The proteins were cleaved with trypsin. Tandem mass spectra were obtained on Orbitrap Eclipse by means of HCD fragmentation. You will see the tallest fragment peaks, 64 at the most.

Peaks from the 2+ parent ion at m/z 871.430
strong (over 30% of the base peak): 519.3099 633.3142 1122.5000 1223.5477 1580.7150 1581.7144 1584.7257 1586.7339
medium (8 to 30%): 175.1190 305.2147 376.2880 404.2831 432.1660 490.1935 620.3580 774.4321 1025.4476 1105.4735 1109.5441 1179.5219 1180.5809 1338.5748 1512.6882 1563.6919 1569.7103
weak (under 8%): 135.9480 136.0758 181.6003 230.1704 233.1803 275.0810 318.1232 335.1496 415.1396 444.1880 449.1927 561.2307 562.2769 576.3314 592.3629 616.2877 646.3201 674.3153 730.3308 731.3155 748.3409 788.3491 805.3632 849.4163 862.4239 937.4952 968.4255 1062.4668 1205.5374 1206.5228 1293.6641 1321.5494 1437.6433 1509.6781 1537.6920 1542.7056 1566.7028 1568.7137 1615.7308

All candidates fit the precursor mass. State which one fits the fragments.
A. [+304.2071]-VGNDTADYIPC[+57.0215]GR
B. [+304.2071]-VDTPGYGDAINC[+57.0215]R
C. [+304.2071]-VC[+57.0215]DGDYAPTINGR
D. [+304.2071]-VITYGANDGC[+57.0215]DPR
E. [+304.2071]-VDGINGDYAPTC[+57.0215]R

B, namely [+304.2071]-VDTPGYGDAINC[+57.0215]R. Matching the b and y ions to the spectrum gives 3 for A, 20 for B, 3 for C, 3 for D and 7 for E.

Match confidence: very high, 99%
Identified fragments: 136.0758 (imm Y) | 175.1190 (y(1)+) | 275.0810 (int NC[+57.0215]) | 305.2147 (tag ion) | 318.1232 (y(2)-NH3+) | 335.1496 (y(2)+) | 376.2880 (a(1)+) | 404.2831 (b(1)+) | 432.1660 (y(3)-NH3+) | 449.1927 (y(3)+) | 490.1935 (int PGYGD) | 519.3099 (b(2)+) | 561.2307 (int PGYGDA) | 562.2769 (y(4)+) | 592.3629 (a(3)+) | 616.2877 (y(5)-NH3+) | 620.3580 (b(3)+) | 633.3142 (y(5)+) | 730.3308 (y(6)-H2O+) | 731.3155 (y(6)-NH3+) | 748.3409 (y(6)+) | 774.4321 (b(5)+) | 805.3632 (y(7)+) | 862.4239 (prec-H2O++) | 937.4952 (b(6)+) | 968.4255 (y(8)+) | 1025.4476 (y(9)+) | 1105.4735 (y(10)-NH3+) | 1109.5441 (b(8)+) | 1122.5000 (y(10)+) | 1180.5809 (b(9)+) | 1205.5374 (y(11)-H2O+) | 1206.5228 (y(11)-NH3+) | 1223.5477 (y(11)+) | 1293.6641 (b(10)+) | 1321.5494 (y(12)-NH3+) | 1338.5748 (y(12)+)